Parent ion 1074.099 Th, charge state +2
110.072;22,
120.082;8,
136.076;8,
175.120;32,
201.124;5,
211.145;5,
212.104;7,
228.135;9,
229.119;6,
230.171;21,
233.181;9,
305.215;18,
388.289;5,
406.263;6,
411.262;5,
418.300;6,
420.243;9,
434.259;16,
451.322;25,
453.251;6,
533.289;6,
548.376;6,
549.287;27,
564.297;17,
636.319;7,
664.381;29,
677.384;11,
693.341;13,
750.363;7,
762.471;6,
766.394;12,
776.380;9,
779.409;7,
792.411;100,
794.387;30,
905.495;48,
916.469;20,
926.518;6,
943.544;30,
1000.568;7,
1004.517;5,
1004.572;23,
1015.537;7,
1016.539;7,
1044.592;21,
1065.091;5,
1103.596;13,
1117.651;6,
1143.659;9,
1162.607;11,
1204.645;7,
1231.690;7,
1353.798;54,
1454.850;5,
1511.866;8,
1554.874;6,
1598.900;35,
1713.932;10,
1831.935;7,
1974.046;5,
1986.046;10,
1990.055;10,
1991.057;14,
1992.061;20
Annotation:
ion	m/z
y1	175.120
y4	533.289
y8	943.544
y9	1044.592
y10	1143.659
y12	1353.798
y13	1454.850
y14	1511.866
y15	1598.900
y16	1713.932
b1	434.259
b2	549.287
b3	636.319
b4	693.341
b5	794.387
b8	1103.596
b9	1204.645
y8-17	926.518
b5-18	776.380
a1	406.263
a5	766.394
precursor-18^2	1065.091
int. TPLV	411.262
tag ion	305.215
Top hit: [TMTpro]-EDSGTPLVTPSLLQMVR [99%]
Modified residues: a TMTpro tag on the N-terminus | Intensity explained: 41% | From protein: NHS-like protein 3 (Nhsl3, A2A7S8) | Residues: 793-809 | Precursor neutral mass: 2146.183 Da | Residues whose order the peaks leave open: P6-L7, P10-L13, Q14-V16

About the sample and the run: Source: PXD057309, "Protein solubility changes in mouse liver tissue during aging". The sample was prepared from Mus musculus. Sample conditions: run type: fraction series; material: liver; fraction: 48. enzyme=trypsin. Fragmentation: HCD; instrument: Orbitrap Exploris 480.